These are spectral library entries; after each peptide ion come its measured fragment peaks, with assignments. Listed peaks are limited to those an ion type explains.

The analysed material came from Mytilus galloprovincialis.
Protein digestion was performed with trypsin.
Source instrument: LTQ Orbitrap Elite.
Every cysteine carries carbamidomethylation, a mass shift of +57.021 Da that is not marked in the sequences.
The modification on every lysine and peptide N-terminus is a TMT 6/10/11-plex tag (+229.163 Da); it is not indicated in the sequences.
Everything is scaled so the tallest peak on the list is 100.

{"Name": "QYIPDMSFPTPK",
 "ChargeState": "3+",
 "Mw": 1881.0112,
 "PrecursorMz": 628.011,
 "productMz": [521.292,846.455,634.376,473.328,120.080,230.170,358.228,376.276,493.297,213.087],
 "rel_int": [100.0,86.9,76.4,72.2,70.7,67.4,64.2,38.4,24.3,16.1],
 "annotation": ["b_2","b_5","b_3","y_2","F immonium","intact tag","b_1","y_1","a_2","internal PD"]}
Assignment confidence: secure, 99%

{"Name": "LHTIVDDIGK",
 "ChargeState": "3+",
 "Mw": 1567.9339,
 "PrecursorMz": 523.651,
 "productMz": [480.312,581.360,433.297,563.350,452.317,343.254,230.170,553.365,776.433,546.380,315.259,666.447,661.408,110.071,376.276,694.445,187.144,875.503,330.129,676.433,1023.560,215.102,239.113,215.139,187.108,908.539,231.061,445.769,758.421,644.381],
 "rel_int": [100.0,73.3,71.8,51.4,43.4,42.4,39.8,24.2,23.7,20.8,15.9,15.3,14.5,13.2,12.8,11.2,9.2,9.0,5.3,5.0,4.3,2.7,2.4,2.0,1.8,1.5,1.4,1.2,1.1,1.0],
 "annotation": ["b_2","b_3","y_2","b_3-H2O","a_2","b_1","intact tag","a_3","y_5","y_3","a_1","a_4","y_4","H immonium","y_1","b_4","internal TI-CO","y_6","internal VDD","b_4-H2O","b_7","internal VD","internal HT","internal TI","internal VD-CO","b_6","internal DD","b_6-H2O++","y_5-H2O","y_4-NH3"]}
Assignment confidence: secure, 99%

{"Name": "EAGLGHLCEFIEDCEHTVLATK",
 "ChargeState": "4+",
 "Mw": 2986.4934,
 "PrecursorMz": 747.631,
 "productMz": [110.071,657.376,661.442,548.360,230.170,477.323,861.552,760.510,600.352,376.275,794.431,487.270,120.080,598.796,437.150],
 "rel_int": [100.0,76.6,33.2,31.0,30.8,26.3,18.3,16.7,16.5,14.3,10.7,8.4,8.1,7.1,6.3],
 "annotation": ["H immonium","b_5","y_4","y_3","intact tag","y_2","y_6","y_5","b_4","y_1","b_6","b_3","F immonium","b_9++","internal CEF"]}
Assignment confidence: secure, 99%